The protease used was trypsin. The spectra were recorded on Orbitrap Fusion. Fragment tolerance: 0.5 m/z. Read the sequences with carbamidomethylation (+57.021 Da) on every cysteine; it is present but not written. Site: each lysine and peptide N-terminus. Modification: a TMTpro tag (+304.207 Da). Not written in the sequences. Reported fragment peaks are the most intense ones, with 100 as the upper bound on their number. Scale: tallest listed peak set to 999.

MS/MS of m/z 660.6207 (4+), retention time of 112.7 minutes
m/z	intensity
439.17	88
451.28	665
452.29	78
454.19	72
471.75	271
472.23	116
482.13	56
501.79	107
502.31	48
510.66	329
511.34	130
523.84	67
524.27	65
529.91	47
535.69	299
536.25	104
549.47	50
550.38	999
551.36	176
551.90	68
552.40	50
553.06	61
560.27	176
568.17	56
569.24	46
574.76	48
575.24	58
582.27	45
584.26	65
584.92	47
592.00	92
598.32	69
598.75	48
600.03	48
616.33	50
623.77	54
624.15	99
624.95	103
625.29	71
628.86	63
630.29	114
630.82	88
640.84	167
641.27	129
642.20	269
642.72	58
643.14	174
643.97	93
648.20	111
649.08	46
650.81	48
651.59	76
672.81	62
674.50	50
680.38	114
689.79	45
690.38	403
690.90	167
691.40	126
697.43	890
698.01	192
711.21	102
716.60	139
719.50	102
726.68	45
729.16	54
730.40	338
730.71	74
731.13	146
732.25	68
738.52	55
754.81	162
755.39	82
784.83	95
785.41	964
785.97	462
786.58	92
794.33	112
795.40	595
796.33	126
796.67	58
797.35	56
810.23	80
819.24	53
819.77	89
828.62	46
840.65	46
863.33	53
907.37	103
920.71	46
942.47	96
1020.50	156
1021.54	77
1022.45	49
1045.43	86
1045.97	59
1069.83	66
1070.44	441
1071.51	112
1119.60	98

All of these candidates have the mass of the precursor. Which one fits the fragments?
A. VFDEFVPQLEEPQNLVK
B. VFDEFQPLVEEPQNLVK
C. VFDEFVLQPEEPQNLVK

B, VFDEFQPLVEEPQNLVK. Matches (b and y ions) = 8 for A, 10 for B and 8 for C.

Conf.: 0.99
Annotation: {"451.28": "y1", "550.38": "y2", "501.79": "y6²⁺", "630.82": "y8²⁺", "680.38": "y9²⁺", "785.41": "y11²⁺", "795.40": "b4", "942.47": "b5", "1070.44": "b6", "640.84": "b8²⁺", "690.38": "b9²⁺", "754.81": "b10²⁺", "1045.43": "b15²⁺ or y15²⁺", "452.29": "y1 isotope", "796.33": "b4 isotope", "1071.51": "b6 isotope"}